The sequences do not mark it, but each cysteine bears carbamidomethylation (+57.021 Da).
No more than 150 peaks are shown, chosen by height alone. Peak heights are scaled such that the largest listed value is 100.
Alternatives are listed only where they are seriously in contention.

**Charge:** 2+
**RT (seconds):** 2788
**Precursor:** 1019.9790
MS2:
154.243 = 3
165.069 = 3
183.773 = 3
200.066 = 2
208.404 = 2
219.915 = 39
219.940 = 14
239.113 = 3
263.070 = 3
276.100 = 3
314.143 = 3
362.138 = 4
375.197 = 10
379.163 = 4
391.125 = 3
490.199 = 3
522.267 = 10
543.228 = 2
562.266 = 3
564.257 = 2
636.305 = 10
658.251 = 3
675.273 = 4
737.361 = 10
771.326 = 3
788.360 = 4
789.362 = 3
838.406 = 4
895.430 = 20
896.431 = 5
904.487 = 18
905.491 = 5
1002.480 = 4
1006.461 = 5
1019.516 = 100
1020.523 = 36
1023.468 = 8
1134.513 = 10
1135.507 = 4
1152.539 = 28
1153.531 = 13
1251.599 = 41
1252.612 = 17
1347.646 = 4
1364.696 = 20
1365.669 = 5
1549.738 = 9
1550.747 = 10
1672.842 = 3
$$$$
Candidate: VDM[Oxidation]QGQIVEQGTTNFGGNK
Confidence in the match: almost certain, 99%
PTMs: oxidation on M3
Monoisotopic mass: 2037.9426 Da
Intensity explained: 49%
Backbone bonds with an ion: 12 of 18
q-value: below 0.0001
Protein: Protein hu-li tai shao (hts, Q02645)
Location: 174-192
Species: Drosophila melanogaster
Observed mass: 2037.943 Da
Order not fixed by the main ion series: V1-M3, G5-Q6, G16-K19
Peak annotations: 263.070: int(DM[Oxidation]) | 276.100: int(M[Oxidation]Q) | 362.138: b3 | 375.197: y4 | 391.125: int(DM[Oxidation]Q) | 490.199: b4 | 522.267: y5 | 636.305: y6 | 658.251: b6-NH3 | 675.273: b6 | 737.361: y7 | 771.326: b7-NH3 | 788.360: b7 | 789.362: b7 iso1 | 838.406: y8 | 895.430: y9 | 896.431: y9 iso1 | 1006.461: y10-NH3 | 1023.468: y10 | 1134.513: y11-H2O | 1135.507: y11-H2O iso1 | 1152.539: y11 | 1251.599: y12 | 1252.612: y12 iso1 | 1347.646: y13-NH3 | 1364.696: y13 | 1549.738: y15 | 1550.747: y15 iso1

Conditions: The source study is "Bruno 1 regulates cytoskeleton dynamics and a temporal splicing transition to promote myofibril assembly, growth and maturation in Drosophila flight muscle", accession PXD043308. The analysed material came from Drosophila melanogaster. The sample: material: flight muscle. Digest: trypsin. Instrument: Q Exactive HF (fragmentation by HCD).